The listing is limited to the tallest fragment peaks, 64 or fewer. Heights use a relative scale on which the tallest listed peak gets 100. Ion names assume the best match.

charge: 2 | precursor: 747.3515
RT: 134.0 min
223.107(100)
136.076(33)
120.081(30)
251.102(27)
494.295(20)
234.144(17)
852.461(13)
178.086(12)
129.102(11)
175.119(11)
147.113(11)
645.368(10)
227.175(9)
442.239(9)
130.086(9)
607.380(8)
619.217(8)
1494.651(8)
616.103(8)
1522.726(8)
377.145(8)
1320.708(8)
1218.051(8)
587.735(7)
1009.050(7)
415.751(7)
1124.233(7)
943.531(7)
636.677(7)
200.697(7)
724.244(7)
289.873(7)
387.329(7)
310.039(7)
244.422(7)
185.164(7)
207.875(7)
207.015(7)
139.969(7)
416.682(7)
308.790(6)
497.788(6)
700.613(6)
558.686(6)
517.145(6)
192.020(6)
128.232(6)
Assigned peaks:
120.08 immonium F
129.10 y1-H2O
130.09 y1-NH3
136.08 immonium Y
147.11 y1
223.11 a2
234.14 y2
251.10 b2
377.15 internal DFN
494.30 y4
607.38 y5
852.46 y7
Putative peptide: SYEDFNMLFLSK
Confidence: very strong
Elemental formula: C69H100N14O21S | Calculated monoisotopic mass: 1492.6908 Da | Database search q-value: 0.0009 | Stretches of unproven order: S1-Y2, E3-F5, N6-M7, F9-L10

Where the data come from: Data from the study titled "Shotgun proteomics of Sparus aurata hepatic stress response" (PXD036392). The analysed material came from Sparus aurata. Conditions of this sample: material: liver; trial: overcrowding; time: 54 days. The protein sample was treated with trypsin for digestion. The instrument was Q Exactive.